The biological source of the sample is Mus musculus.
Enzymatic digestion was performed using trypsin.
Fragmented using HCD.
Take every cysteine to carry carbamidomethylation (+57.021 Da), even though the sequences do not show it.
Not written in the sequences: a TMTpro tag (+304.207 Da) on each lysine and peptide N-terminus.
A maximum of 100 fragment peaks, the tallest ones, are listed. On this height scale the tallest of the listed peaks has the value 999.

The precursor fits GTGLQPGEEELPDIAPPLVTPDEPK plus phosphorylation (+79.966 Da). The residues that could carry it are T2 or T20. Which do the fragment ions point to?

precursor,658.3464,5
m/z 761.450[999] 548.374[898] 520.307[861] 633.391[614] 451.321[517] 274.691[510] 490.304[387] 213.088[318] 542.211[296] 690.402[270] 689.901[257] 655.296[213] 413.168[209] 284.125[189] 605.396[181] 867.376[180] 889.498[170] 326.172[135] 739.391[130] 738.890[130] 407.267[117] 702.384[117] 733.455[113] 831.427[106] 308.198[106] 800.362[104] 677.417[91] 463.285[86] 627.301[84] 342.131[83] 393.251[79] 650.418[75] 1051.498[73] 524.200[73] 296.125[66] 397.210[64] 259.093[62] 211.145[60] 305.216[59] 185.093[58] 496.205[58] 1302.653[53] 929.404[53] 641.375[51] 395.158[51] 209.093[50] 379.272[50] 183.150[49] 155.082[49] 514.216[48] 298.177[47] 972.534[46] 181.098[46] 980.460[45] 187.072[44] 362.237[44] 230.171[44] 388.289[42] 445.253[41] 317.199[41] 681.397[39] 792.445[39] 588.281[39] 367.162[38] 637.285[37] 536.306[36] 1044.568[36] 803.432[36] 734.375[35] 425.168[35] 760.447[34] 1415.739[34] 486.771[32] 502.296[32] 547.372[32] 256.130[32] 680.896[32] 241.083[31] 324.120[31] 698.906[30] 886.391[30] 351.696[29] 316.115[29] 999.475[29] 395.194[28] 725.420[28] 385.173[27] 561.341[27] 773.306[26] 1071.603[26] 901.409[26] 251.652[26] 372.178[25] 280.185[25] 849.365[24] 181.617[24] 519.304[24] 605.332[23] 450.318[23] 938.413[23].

The modification must be on T20, not on T2, to fit b3 at 520.307, b4 at 633.391 and b5 at 761.450. The site turns out to be T20: GTGLQPGEEELPDIAPPLVT[Phospho]PDEPK.

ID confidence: very strong
Identified fragments:
- internal PG, 155.082
- internal LP-CO, 183.150
- internal PD-CO, 185.093
- internal GE, 187.072
- internal LP, 211.145
- internal PD, 213.088
- internal EE-H2O, 241.083
- internal EE, 259.093
- y2^2, 274.691
- internal PGE, 284.125
- intact tag, 305.216
- internal PPL, 308.198
- internal GEE, 316.115
- internal PDE-H2O, 324.120
- internal LPD, 326.172
- internal PDE, 342.131
- b1, 362.237
- internal EEL, 372.178
- internal PDIA, 397.210
- internal PPLV, 407.267
- internal PGEE, 413.168
- y5^2, 445.253
- y1, 451.321
- b2, 463.285
- y6-H3PO4^2, 486.771
- b3-H2O, 502.296
- b3, 520.307
- y7-H3PO4^2, 536.306
- internal PGEEE, 542.211
- y2, 548.374
- internal PPLVT[Phospho], 588.281
- a4, 605.396
- b4, 633.391
- y9-H3PO4^2, 641.375
- internal PGEEEL, 655.296
- y3, 677.417
- y10-H3PO4^2, 689.901
- y10-H3PO4^2 isotope, 690.402
- y11-H3PO4^2, 725.420
- a5, 733.455
- y10^2, 738.890
- y10^2 isotope, 739.391
- b5, 761.450
- y4, 792.445
- y5, 889.498
- y6-H3PO4, 972.534
- b8, 1044.568
- y7-H3PO4, 1071.603
- b10, 1302.653
- b11, 1415.739